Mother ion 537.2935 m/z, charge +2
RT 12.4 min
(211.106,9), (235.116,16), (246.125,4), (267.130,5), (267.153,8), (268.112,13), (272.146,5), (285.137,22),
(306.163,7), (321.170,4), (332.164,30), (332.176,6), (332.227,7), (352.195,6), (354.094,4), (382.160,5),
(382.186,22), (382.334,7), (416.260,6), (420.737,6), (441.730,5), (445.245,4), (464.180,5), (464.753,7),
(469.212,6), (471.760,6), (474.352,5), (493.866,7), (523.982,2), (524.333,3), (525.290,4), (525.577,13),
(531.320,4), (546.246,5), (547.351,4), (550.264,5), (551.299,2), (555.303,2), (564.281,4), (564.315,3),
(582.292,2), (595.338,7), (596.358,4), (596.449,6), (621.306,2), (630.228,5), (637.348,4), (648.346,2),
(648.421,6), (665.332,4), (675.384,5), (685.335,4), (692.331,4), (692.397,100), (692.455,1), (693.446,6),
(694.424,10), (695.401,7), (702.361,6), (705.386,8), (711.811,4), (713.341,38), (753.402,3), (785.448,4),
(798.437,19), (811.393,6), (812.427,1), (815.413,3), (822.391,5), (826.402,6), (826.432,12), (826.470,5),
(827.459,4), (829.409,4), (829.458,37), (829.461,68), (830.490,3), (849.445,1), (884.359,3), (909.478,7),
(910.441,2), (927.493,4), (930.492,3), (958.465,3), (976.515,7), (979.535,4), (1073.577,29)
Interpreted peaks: 595.338: y5 | 692.397: y6 +P | 829.458: y7 +H | 976.515: y8 +F | 382.186: b3 +PFH | 713.341: b6 +PAY | 826.432: b7 +I | 812.427: y7-NH3 | 1073.577: prec | 445.245: int(PAYI)
Assignment: PFHPAYITK - firm
Modified residues: none | Calculated monoisotopic mass: 1072.5706 Da | Precursor error: +1.8 ppm | Explained intensity: 33% | Bonds covered: 6 of 8 | Precursor neutral mass: 1072.572 Da | Order not fixed by the main ion series: A5-Y6, T8-K9

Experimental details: Digestion was done with trypsin. The mass spectrometer used was autoflex, with CID as the fragmentation method.